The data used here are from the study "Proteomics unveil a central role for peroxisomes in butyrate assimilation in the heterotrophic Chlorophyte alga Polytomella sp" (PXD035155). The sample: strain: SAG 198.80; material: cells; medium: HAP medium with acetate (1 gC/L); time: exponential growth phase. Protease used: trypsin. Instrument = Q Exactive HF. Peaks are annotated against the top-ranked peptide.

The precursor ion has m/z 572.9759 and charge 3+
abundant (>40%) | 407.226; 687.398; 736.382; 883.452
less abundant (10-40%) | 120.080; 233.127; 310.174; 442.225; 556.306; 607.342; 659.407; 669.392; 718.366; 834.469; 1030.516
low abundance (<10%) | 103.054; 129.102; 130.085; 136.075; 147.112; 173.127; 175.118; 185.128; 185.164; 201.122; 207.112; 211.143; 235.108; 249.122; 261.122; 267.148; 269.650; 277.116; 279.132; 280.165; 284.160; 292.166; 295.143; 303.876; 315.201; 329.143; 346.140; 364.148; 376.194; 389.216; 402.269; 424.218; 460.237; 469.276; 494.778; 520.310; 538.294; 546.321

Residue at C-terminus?
K = lysine.

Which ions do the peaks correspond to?
y1+ at 147.112, y2+ at 310.174, y3+ at 407.226, y4+ at 520.310, y5+ at 607.342, y6+ at 736.382, y7+ at 883.452, y7++ at 442.225, y8+ at 1030.516, b3+ at 315.201, b7+ at 687.398, b8+ at 834.469, y1-H2O+ at 129.102, y1-NH3+ at 130.085, y2-H2O+ at 292.166, y3-H2O+ at 389.216, y6-H2O+ at 718.366, b2-NH3+ at 211.143, b5-H2O+ at 469.276, b6-H2O+ at 556.306, b7-H2O+ at 669.392, a7+ at 659.407, internal SI-CO at 173.127, internal SI at 201.122, internal PY-CO at 233.127, internal FE-CO at 249.122, internal PY at 261.122, internal FF-CO at 267.148, internal FE at 277.116, internal FF at 295.143, internal FES-H2O at 346.140, internal FES at 364.148, imm. F at 120.080, imm. Y at 136.075

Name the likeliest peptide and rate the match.
KVSATSIFFESLPYK (99%)

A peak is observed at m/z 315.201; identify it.
m/z 315.201 represents b3+, namely the first 3 residues (KVS), charge 1+.

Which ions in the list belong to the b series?
b3, b7 and b8.